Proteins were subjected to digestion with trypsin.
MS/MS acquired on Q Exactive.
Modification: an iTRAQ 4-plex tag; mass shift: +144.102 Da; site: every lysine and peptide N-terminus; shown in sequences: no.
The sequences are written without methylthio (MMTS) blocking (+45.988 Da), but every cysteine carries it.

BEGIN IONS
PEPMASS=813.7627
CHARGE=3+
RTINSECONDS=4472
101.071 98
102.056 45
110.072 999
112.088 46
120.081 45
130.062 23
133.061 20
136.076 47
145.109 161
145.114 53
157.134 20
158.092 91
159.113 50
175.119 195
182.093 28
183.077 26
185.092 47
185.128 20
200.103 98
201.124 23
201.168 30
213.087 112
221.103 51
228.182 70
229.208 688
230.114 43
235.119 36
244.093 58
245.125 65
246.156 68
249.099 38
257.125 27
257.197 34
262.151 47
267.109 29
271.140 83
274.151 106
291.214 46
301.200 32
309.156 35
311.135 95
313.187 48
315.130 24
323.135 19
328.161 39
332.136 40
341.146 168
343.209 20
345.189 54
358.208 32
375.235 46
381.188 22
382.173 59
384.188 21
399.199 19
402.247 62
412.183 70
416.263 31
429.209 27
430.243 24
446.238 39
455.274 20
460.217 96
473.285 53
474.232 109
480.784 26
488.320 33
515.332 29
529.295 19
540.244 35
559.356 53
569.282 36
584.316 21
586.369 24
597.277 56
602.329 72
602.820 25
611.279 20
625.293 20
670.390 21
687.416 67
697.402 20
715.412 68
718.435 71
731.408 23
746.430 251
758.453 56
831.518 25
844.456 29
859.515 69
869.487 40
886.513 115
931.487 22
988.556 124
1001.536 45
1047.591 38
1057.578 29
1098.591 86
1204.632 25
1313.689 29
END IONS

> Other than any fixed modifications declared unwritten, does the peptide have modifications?
No modification to report.

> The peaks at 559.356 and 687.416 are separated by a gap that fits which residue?
Observed 128.060, residue mass 128.059, matched to glutamine (Q).

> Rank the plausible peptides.
EAEKLESEHPDQAQAILSR (0.99)

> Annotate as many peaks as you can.
101.071 = Q immonium; 102.056 = E immonium; 110.072 = H immonium; 112.088 = R-NH3 immonium; 145.109 = whole tag; 157.134 = internal AI-CO; 158.092 = y1-NH3; 175.119 = y1; 185.092 = internal PD-CO; 185.128 = internal AI; 200.103 = internal QA; 201.124 = internal LS; 213.087 = internal PD; 235.119 = internal HP; 244.093 = internal DQ; 245.125 = y2-NH3; 246.156 = a1; 249.099 = internal EH-H2O; 262.151 = y2; 267.109 = internal EH; 271.140 = internal AQA; 274.151 = b1; 313.187 = internal QAI; 315.130 = internal DQA; 328.161 = internal QAQ; 341.146 = internal PDQ; 345.189 = b2; 358.208 = y3-NH3; 375.235 = y3; 399.199 = internal QAQA; 402.247 = internal EK; 412.183 = internal PDQA; 446.238 = a3; 455.274 = internal AEK-H2O; 473.285 = internal AEK; 474.232 = b3; 488.320 = y4; 515.332 = internal EKL; 529.295 = b7-H2O(2+); 540.244 = internal PDQAQ; 559.356 = y5; 586.369 = internal AEKL; 602.820 = b8(2+); 611.279 = internal PDQAQA; 670.390 = y6-NH3; 687.416 = y6; 718.435 = a4; 746.430 = b4; 758.453 = y7; 831.518 = a5; 859.515 = b5; 869.487 = y8-NH3; 886.513 = y8; 988.556 = b6; 1001.536 = y9; 1057.578 = b7-H2O; 1098.591 = y10; 1204.632 = b8

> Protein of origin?
Spectrin beta chain, non-erythrocytic 1 (Sptbn1, Q62261), residues 1018 to 1036.